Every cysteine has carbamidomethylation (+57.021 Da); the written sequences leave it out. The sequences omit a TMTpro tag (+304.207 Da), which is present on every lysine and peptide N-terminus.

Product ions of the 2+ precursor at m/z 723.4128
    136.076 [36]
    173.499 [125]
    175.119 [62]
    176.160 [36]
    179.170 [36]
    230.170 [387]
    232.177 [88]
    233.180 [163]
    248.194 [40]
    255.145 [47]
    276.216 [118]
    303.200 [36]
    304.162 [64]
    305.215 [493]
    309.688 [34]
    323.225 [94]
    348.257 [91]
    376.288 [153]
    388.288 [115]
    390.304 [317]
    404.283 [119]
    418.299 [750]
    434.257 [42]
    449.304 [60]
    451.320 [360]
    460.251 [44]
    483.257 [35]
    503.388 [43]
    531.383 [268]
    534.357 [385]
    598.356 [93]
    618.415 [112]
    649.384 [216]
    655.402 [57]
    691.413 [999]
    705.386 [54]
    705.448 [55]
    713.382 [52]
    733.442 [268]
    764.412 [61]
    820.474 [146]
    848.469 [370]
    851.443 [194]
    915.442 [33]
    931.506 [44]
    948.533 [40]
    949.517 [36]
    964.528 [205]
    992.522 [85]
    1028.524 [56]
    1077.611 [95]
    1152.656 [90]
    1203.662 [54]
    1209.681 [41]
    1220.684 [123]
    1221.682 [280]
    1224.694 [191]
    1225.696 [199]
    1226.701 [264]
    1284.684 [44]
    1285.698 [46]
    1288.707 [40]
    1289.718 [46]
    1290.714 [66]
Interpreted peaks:
691.41,prec-CH4SO++
418.30,b1
305.22,intact tag
534.36,y2-CH4SO
848.47,b5
451.32,y1
390.30,a1
531.38,b2
733.44,b4
649.38,y3-CH4SO
964.53,y6-CH4SO
851.44,y5-CH4SO
820.47,a5
618.42,b3
598.36,y2
764.41,y4-CH4SO
1028.52,y6
705.45,a4
713.38,y3
931.51,b6-CH4SO
503.39,a2
915.44,y5
Top hit: LLSDDM[Oxidation]K [near certain, 99%]
PTMs: oxidation on M6 | Formula: C50[13C]14H110N10[15N]4O20S | Precursor error: +1.2 ppm | Backbone bonds with an ion: 6 of 6 | Protein: Long-chain-fatty-acid--CoA ligase 6 (Acsl6, P33124) | Position in protein: 350-356 | Organism: Rattus norvegicus | Observed mass: 1444.811 Da | Stretches of unproven order: none

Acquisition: The sample was sourced from Rattus norvegicus. Conditions of this sample: material: whole brain. The protease here was trypsin. Fragmentation was carried out by HCD, with Orbitrap Fusion as the instrument.